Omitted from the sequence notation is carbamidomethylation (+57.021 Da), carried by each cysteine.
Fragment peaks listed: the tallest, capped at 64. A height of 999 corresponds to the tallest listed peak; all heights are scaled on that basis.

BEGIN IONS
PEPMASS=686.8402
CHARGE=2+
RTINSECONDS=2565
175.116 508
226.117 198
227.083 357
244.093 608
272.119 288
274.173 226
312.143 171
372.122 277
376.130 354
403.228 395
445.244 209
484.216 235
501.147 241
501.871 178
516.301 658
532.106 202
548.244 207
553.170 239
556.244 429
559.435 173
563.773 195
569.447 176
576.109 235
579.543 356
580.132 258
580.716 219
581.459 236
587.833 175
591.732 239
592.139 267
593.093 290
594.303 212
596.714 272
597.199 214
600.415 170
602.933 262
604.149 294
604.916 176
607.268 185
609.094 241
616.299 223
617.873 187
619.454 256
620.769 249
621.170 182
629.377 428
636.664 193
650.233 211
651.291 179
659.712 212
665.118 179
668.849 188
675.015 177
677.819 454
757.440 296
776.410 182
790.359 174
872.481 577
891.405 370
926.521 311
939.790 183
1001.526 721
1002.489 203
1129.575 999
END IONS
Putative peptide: DQQEDQLLEVR - confident
Modifications: none
Calculated mass: 1371.6630 Da
Mass error: +2.1 ppm
Bond coverage: 5 of 10
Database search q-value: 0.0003
From protein: FACT complex subunit SSRP1 (SSRP1, A0A125YVQ6)
Location: 182-192
Species: Toxoplasma gondii
Measured neutral mass: 1371.666 Da
Residues whose order the peaks leave open: D1-Q2, D5-L8, E9-V10
Assignments: 175.12 y1+, 244.09 b2+, 403.23 y3+, 872.48 y7+, 1001.53 y8+, 1129.58 y9+

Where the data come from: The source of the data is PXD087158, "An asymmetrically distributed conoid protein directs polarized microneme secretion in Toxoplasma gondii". Organism: Toxoplasma gondii ME49. Sample details: extract: streptavidin enrichment of biotinylated proteins, in-gel tryptic digest. enzyme=trypsin.